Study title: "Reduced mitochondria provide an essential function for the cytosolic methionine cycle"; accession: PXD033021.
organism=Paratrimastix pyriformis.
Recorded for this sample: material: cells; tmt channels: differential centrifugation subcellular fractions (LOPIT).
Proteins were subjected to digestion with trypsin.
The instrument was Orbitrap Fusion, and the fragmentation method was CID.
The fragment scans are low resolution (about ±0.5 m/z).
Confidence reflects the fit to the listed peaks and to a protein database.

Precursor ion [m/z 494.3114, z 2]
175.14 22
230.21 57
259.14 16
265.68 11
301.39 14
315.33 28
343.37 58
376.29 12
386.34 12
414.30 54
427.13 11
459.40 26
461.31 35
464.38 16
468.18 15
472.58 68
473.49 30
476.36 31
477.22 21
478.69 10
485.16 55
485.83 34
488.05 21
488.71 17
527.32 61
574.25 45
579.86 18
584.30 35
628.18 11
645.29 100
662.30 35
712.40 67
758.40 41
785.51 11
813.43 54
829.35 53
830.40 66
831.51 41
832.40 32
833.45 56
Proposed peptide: [TMT6plex]-LALGQTR
Match probability: 99%
Other candidates: n/a
Modifications: a TMT 6/10/11-plex tag on the N-terminus; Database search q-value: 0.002; Taxon: Paratrimastix pyriformis
Peaks accounted for: 175.14 (y(1)), 461.31 (y(4)), 574.25 (y(5)), 645.29 (y(6)), 414.30 (b(2)), 527.32 (b(3)), 584.30 (b(4)), 712.40 (b(5)), 813.43 (b(6)), 259.14 (y(2)-NH3), 315.33 (a(1)), 386.34 (a(2)), 485.16 (parent-H2O++)